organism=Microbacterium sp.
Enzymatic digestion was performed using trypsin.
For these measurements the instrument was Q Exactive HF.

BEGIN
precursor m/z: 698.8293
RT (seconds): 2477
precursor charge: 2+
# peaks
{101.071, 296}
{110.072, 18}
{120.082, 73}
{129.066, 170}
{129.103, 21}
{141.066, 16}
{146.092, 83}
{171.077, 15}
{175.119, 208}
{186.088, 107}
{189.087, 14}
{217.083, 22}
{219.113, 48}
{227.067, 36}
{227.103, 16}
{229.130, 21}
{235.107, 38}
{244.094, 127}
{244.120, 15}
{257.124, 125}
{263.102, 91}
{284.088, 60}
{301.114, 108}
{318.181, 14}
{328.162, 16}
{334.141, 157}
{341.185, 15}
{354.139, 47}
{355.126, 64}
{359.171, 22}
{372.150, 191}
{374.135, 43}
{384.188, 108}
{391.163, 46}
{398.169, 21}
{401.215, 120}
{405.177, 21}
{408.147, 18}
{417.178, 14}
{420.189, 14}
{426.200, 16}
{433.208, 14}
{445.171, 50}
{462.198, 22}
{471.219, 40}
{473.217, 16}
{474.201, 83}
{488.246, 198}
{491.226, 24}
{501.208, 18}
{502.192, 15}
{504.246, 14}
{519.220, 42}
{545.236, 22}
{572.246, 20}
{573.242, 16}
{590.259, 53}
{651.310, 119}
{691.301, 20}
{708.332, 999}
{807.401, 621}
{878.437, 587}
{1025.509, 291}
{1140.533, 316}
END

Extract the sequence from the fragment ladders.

Precursor neutral mass is 1395.644 Da (m/z 698.8293, charge state 2+).

Reading the y ions from the C-terminus, with water plus a proton (19.018) as the start:
y1 175.119: +156.101 = R
y3 401.215: +226.096 = a gap, perhaps E + P
y4 488.246: +87.031 = S
y5 651.310: +163.064 = Y
y6 708.332: +57.022 = G
y7 807.401: +99.069 = V
y8 878.437: +71.036 = A
y9 1025.509: +147.072 = F
y10 1140.533: +115.024 = D
Subtract the last y ion from the whole peptide (MH+): 256.12 = a mass that would fit Q + Q

b ladder, read from the N-terminal end, beginning with a proton (1.007):
b? 129.066: +128.059 = a gap, perhaps Q, or A + G
b? 257.124: +128.058 = Q
b? 372.150: +115.026 = D
b? 519.220: +147.070 = F
b? 590.259: +71.039 = A

Putting the steps together: [gap 128.059]QDFAVGYS[gap 226.096]R. This is not a full sequence.

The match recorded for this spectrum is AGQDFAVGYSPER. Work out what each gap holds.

The gap of 128.059 is AG, calculated 128.059.
The gap of 226.096 is PE, calculated 226.095.
Peptide mass: 1395.642 Da (calculated).

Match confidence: very strong
Labelled peaks: y1+ (175.119), y3+ (401.215), y4+ (488.246), y5+ (651.310), y6+ (708.332), y7+ (807.401), y8+ (878.437), y9+ (1025.509), y10+ (1140.533), b2+ (129.066), b3+ (257.124), b4+ (372.150), b5+ (519.220), b6+ (590.259), y3-NH3+ (384.188), y4-NH3+ (471.219), y6-NH3+ (691.301), b4-H2O+ (354.139), b4-NH3+ (355.126), b5-H2O+ (501.208), b5-NH3+ (502.192), b6-H2O+ (572.246), a2+ (101.071), a3+ (229.130), a5+ (491.226), int(GQ) (186.088), int(FA) (219.113), int(PE) (227.103), int(DF-CO) (235.107), int(QD) (244.094), int(DF) (263.102), int(GQD) (301.114), int(FAV) (318.181), int(DFA) (334.141), int(QDF) (391.163), int(GYSP) (405.177), int(DFAV) (433.208), int(QDFA) (462.198), imm. F (120.082)